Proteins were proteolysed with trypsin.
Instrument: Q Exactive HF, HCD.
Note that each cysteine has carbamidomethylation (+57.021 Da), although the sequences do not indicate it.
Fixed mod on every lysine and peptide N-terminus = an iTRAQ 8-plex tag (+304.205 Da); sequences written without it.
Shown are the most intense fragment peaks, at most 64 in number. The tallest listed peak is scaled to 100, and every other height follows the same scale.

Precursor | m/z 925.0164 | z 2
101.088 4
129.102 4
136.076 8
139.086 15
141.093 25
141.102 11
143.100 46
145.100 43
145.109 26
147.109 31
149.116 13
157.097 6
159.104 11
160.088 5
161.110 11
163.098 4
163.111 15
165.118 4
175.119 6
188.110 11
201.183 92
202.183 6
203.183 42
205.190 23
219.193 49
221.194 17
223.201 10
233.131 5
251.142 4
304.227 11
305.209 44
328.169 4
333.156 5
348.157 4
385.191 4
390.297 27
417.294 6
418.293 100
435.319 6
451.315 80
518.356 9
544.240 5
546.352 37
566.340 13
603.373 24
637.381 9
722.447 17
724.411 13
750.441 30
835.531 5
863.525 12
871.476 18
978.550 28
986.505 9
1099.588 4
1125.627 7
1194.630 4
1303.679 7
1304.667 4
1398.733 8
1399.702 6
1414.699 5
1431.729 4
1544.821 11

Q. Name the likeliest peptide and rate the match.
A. IQGFIDFSADK, confident, 99%

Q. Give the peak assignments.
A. 451.315 (y1), 566.340 (y2), 637.381 (y3), 724.411 (y4), 871.476 (y5), 986.505 (y6), 1099.588 (y7), 1303.679 (y9), 1431.729 (y10), 418.293 (b1), 546.352 (b2), 603.373 (b3), 750.441 (b4), 863.525 (b5), 978.550 (b6), 1125.627 (b7), 1414.699 (y10-17), 1194.630 (b8-18), 390.297 (a1), 518.356 (a2), 722.447 (a4), 835.531 (a5), 333.156 (int(QGF)), 305.209 (intact tag)

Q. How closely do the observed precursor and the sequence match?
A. The calculated m/z is 925.0194, so the error is -3.3 ppm.

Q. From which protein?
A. Uncharacterized protein (MAE_45800, B0JUF4), residues 251 to 261.

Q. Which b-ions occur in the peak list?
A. b1, b2, b3, b4, b5, b6 and b7.